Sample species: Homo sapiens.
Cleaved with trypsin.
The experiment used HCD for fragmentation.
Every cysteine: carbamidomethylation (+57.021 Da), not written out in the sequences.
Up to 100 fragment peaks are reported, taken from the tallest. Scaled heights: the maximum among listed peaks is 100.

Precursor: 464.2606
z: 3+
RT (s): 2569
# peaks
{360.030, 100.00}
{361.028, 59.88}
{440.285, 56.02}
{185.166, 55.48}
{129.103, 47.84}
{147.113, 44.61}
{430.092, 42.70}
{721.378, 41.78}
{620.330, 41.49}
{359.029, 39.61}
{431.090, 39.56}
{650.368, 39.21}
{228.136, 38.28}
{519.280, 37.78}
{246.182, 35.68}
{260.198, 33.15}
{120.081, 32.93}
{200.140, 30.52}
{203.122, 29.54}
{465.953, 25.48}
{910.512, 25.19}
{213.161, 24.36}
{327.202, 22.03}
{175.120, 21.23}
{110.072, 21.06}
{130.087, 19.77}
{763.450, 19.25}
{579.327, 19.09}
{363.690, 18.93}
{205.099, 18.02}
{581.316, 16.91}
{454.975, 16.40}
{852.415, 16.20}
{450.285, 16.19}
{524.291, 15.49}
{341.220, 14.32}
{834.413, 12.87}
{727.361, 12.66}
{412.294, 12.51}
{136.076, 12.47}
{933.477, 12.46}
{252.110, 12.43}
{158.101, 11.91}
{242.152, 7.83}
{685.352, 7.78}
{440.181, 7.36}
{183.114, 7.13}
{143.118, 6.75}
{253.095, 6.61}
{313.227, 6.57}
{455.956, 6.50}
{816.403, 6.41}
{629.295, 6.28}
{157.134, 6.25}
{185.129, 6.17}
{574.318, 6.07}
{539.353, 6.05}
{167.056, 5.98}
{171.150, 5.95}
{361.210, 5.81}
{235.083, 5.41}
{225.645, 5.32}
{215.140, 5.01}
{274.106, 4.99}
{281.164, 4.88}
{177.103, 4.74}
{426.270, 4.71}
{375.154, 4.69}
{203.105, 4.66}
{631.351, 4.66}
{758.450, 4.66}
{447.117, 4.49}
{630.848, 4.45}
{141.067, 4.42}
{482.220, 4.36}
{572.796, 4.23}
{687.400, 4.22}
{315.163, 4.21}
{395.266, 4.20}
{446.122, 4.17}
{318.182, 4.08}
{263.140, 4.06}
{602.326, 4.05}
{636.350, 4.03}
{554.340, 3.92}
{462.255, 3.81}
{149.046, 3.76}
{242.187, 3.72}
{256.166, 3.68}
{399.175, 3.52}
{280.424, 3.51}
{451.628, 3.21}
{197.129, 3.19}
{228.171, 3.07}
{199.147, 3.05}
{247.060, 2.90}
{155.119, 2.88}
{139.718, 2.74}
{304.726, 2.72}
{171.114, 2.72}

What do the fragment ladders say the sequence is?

At charge 3+, a precursor m/z of 464.2606 gives a neutral mass of 1389.760 Da.

From the C-terminus, the y series, with water plus one proton (19.018) as its origin:
y1 147.113: +128.095 = K
y2 246.182: +99.069 = V
y3 361.210: +115.028 = D
y4 462.255: +101.045 = T
y5 519.280: +57.025 = G
y6 620.330: +101.050 = T
y7 721.378: +101.048 = T
y8 852.415: +131.037 = M
Subtracting the last y ion from MH+: 538.35 = a gap that this step does not resolve

Take a proton (1.007) as the start and read the b series from the N-terminus:
b2 213.161: +212.154 = a gap (could be L/I + V, in either order)
b? 341.220: +128.059 = a gap (could be Q, or A + G, in either order)
b? 440.285: +99.065 = V
b? 539.353: +99.068 = V

Together the steps give <gap 212.154><gap 128.059>VVMTTGTDVK, with each open stretch written as its mass.

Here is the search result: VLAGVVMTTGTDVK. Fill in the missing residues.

212.154 = VL (calculated 212.152)
128.059 = AG (calculated 128.059)
The peptide's calculated mass is 1389.754 Da.

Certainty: 99%
Assignments: y1-H2O (129.103); y1-NH3 (130.087); y1 (147.113); a2 (185.166); b2 (213.161); internal AGV (228.136); y2-H2O (228.171); internal LAG (242.152); y2 (246.182); internal GVV (256.166); internal GTD (274.106); a4 (313.227); internal AGVV (327.202); b4 (341.220); y3 (361.210); internal TGTD (375.154); a5 (412.294); b5 (440.285); y4 (462.255); y5 (519.280); b6 (539.353); y6 (620.330); y7 (721.378); y8-H2O (834.413); y8 (852.415); y9-H2O (933.477)